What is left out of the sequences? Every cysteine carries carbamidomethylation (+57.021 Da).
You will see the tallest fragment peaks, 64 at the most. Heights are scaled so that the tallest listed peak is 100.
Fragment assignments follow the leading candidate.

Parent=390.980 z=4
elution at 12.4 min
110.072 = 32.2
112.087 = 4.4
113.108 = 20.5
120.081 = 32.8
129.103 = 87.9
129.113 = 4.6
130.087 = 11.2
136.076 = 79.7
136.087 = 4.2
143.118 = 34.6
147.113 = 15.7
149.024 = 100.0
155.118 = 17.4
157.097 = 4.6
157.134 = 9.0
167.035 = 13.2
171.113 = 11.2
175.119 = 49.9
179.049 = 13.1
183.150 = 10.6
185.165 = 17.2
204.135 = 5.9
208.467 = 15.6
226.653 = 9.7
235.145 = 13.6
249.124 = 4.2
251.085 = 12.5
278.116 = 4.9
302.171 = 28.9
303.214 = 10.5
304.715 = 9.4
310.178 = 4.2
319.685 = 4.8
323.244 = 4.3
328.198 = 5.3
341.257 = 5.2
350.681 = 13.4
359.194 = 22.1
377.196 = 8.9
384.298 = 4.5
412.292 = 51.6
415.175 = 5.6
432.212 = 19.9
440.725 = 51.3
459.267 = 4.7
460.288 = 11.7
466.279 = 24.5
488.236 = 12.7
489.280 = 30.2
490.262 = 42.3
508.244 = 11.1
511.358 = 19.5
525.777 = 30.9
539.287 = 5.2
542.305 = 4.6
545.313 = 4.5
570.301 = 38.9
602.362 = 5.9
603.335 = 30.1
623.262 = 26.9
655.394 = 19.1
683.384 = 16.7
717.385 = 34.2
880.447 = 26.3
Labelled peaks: 175.119 is y1 +R, 303.214 is y2 +K, 466.279 is y3 +Y, 603.335 is y4 +H, 302.171 is y4^2, 717.385 is y5 +N, 359.194 is y5^2, 880.447 is y6 +Y, 440.725 is y6^2, 490.262 is y7^2 +V, 525.777 is y8^2 +A, 341.257 is b3 +KVL, 412.292 is b4 +A, 511.358 is b5 +V, 350.681 is y5-NH3^2, 432.212 is y6-NH3^2, 323.244 is b3-H2O, 384.298 is a4, 143.118 is internal AV-CO, 171.113 is internal AV, 278.116 is internal YN, 415.175 is internal YNH, 110.072 is imm H, 112.087 is imm R-NH3, 129.113 is imm R, 136.076 is imm Y
Best candidate: KVLAVAVYNHYKR
Estimated confidence: 0.99
Chemical formula: C73H117N21O17 | Calculated mass: 1559.8936 Da | Intensity explained: 50% | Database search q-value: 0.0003 | Observed mass: 1559.891 Da | Order taken from the database: K1-L3

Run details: The digesting enzyme was trypsin. Fragmentation was carried out by HCD, with Q Exactive as the instrument.